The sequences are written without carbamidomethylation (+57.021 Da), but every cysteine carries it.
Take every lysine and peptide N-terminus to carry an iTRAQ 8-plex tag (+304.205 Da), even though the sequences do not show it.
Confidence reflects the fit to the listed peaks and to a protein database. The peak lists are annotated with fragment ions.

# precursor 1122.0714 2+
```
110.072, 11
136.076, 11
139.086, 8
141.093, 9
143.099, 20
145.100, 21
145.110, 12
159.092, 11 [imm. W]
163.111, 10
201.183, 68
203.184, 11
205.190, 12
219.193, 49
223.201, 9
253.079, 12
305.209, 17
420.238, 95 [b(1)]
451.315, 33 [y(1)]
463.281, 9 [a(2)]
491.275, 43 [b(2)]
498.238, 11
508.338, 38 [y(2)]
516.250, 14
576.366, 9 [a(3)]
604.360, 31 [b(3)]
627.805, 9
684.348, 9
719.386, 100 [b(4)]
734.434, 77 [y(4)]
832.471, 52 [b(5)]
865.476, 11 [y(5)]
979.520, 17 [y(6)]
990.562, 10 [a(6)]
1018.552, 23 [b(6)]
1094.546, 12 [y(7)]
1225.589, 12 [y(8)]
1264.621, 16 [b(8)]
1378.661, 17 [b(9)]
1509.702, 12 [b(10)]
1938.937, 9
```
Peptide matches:
1. DALDLWMDNMPEGK: secure
Mods: only the fixed ones
Molecular formula: C84[13C]14H155N23[15N]2O30S2
Theoretical neutral mass: 2242.1223 Da
Bond coverage: 12 of 13
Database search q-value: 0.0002
Precursor neutral mass: 2242.128 Da
Order taken from the database: P11-E12

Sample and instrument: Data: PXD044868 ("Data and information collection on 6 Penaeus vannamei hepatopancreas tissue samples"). Sample species: Penaeus vannamei. Conditions of this sample: material: hepatopancreas; treatment: white spot syndrome virus infection; time: 12 h post infection. The protease used was trypsin. Run on Q Exactive HF.